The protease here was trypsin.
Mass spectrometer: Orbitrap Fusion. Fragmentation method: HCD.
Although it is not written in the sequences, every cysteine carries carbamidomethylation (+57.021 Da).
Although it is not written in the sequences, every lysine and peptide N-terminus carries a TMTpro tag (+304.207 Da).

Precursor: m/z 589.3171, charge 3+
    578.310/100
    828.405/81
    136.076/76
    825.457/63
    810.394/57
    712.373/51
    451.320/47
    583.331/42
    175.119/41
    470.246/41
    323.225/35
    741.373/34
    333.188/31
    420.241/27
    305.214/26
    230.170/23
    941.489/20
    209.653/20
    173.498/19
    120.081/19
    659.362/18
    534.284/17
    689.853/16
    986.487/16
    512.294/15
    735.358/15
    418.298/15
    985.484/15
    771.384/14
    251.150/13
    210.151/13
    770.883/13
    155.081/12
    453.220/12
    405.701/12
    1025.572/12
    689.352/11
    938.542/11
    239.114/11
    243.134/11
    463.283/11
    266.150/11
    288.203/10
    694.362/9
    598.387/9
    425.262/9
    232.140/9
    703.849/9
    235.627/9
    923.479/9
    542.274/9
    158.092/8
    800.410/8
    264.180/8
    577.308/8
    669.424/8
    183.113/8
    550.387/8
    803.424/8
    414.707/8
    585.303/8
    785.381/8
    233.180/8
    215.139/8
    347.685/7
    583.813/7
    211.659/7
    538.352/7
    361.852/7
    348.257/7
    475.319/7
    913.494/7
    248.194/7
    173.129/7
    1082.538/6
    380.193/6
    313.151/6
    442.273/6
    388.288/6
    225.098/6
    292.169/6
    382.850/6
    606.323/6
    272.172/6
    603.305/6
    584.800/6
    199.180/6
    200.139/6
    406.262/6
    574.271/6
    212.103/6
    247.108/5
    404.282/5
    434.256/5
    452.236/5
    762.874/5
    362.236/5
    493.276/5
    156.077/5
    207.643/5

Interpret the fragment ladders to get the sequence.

The precursor at m/z 589.3171 with charge 3+ has a neutral mass of 1764.929 Da.

Stepping through the y ions from the C-terminus, beginning from water plus a proton (19.018):
y1 175.119: +156.101 = R
y2 232.140: +57.021 = G
y3 333.188: +101.048 = T
y4 470.246: +137.058 = H
y5 583.331: +113.085 = L/I
y6 712.373: +129.042 = E
y7 825.457: +113.084 = L/I
y8 938.542: +113.085 = L/I
y9 1025.572: +87.030 = S
From the last y ion to the whole peptide (MH+): 740.36 = an open gap

b series, N-terminal end first, starting from the mass of a proton (1.007):
b1 362.236: +361.229 = G with the terminal +304.21
b2 463.283: +101.047 = T
b3 578.310: +115.027 = D
b4 741.373: +163.063 = Y
b5 828.405: +87.032 = S
b6 941.489: +113.084 = L/I

Result: GTDYSILEIHTGR, 1764.933 Da (calculated). Note that the steps do not separate L from I.

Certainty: 99%
Explained peaks: {"175.119": "y1", "232.140": "y2", "333.188": "y3", "470.246": "y4", "235.627": "y4++", "583.331": "y5", "292.169": "y5++", "712.373": "y6", "825.457": "y7", "938.542": "y8", "1025.572": "y9", "362.236": "b1", "463.283": "b2", "578.310": "b3", "741.373": "b4", "828.405": "b5", "941.489": "b6", "158.092": "y1-NH3", "452.236": "y4-H2O", "453.220": "y4-NH3", "694.362": "y6-H2O", "347.685": "y6-H2O++", "810.394": "b5-H2O", "923.479": "b6-H2O", "800.410": "a5", "913.494": "a6", "215.139": "int. LE-CO", "239.114": "int. HT", "243.134": "int. LE", "251.150": "int. IH", "380.193": "int. EIH", "493.276": "int. LEIH", "136.076": "imm. Y", "305.214": "whole tag"}